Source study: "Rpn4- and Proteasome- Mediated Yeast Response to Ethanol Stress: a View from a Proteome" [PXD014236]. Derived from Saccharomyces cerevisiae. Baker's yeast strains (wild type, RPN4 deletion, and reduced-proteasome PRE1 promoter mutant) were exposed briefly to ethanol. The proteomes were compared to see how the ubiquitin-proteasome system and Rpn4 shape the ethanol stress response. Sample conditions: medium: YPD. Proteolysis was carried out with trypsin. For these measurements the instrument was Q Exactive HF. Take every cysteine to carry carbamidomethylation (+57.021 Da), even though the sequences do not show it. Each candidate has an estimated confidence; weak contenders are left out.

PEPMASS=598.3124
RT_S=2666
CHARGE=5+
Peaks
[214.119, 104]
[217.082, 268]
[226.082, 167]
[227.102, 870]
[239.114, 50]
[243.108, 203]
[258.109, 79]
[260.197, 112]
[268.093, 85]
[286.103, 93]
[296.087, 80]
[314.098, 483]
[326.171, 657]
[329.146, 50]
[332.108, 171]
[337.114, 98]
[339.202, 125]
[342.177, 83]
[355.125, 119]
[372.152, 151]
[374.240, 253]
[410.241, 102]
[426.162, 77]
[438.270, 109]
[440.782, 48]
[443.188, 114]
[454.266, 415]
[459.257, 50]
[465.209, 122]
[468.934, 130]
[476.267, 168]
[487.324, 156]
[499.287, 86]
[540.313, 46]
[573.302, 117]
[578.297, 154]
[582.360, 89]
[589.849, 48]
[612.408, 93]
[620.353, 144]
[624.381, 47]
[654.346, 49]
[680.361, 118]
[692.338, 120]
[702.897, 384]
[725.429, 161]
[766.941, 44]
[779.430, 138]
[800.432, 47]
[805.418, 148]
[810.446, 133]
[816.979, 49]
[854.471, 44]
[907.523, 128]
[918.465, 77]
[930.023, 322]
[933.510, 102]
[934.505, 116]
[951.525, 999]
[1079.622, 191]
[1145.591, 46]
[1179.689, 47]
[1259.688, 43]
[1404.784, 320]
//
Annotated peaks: 260.197 y2 +LK, 374.240 y3 +N, 487.324 y4 +I, 624.381 y5 +H, 725.429 y6 +T, 854.471 y7 +E, 951.525 y8 +P, 476.267 y8^2, 1079.622 y9 +K, 540.313 y9^2, 589.849 y10^2 +V, 1404.784 y12 +PE, 702.897 y12^2, 468.934 y12^3, 766.941 y13^2 +K, 332.108 b3 +(ac)-SDS, 933.510 y8-H2O, 934.505 y8-NH3, 314.098 b3-H2O, 217.082 a2, 214.119 int. VN, 227.102 int. PE, 239.114 int. TH, 243.108 int. NQ, 258.109 int. QE, 326.171 int. PEV, 329.146 int. QEA, 342.177 int. VNQ, 372.152 int. NQE, 443.188 int. NQEA, 454.266 int. KPEV, 465.209 int. PETH, 578.297 int. PETHI, 680.361 int. PEVKPE, 692.338 int. PETHIN
Peptide call: (ac)-SDSEVNQEAKPEVKPEVKPETHINLK
Estimated probability: 90%
Could also be: none
Modified residues: acetylation on the N-terminus | Elemental formula: C129H211N35O46 | Monoisotopic mass: 2986.5247 Da | Matched intensity: 72% | Bonds covered: 12 of 25 | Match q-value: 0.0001 | Stretches of unproven order: S1-S3, E4-V13, P15-E16, L25-K26